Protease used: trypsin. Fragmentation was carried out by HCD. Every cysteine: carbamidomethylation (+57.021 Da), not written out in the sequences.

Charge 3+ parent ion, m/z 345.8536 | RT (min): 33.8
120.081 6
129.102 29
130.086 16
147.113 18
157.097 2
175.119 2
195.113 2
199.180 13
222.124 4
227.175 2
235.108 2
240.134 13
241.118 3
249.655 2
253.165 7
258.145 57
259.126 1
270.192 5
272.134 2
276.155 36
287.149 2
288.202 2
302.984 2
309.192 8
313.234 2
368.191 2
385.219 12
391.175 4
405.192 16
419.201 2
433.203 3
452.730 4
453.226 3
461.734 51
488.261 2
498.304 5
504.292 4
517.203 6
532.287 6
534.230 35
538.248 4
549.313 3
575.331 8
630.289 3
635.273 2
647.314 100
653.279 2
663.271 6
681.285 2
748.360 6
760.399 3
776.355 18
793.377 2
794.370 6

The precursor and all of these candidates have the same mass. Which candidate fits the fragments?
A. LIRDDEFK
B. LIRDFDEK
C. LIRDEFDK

Option B: LIRDFDEK. Totals of matched b and y ions: 8 for A, 10 for B and 8 for C.

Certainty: high
Fragment assignments:
120.081  imm. F
129.102  y1-H2O
130.086  y1-NH3
147.113  y1
199.180  a2
227.175  b2
249.655  b4^2
258.145  y2-H2O
259.126  y2-NH3
270.192  internal IR
272.134  internal RD
276.155  y2
385.219  internal IRD
405.192  y6^2
419.201  internal RDF
452.730  y7-H2O^2
453.226  y7-NH3^2
461.734  y7^2
498.304  b4
532.287  internal IRDF
534.230  internal RDFD
538.248  y4
635.273  y5-H2O
653.279  y5
760.399  b6